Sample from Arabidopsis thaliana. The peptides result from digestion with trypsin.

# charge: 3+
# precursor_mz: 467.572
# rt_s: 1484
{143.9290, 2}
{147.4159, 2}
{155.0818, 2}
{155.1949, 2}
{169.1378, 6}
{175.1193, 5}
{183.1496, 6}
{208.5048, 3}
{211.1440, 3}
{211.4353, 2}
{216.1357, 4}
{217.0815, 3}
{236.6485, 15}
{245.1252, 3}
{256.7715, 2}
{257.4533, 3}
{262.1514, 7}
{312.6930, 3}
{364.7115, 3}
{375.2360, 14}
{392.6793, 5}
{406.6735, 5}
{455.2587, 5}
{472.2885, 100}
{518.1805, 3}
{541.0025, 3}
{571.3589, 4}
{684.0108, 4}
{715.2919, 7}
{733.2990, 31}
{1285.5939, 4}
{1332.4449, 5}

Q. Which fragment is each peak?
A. y1 +R (175.1193), y2 +S (262.1514), y3 +L (375.2360), y4 +P (472.2885), y4(2+) (236.6485), y5 +V (571.3589), b2 +SK (216.1357), b7 (733.2990), y2-17 (245.1252), y4-17 (455.2587), b7-18 (715.2919), b8-18(2+) (406.6735), int(GP) (155.0818), int(PL-28) (183.1496), int(PL) (211.1440), int(TD) (217.0815)

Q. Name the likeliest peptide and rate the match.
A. SKDETDGPVPLSR
ID confidence: confident
Also possible: n/a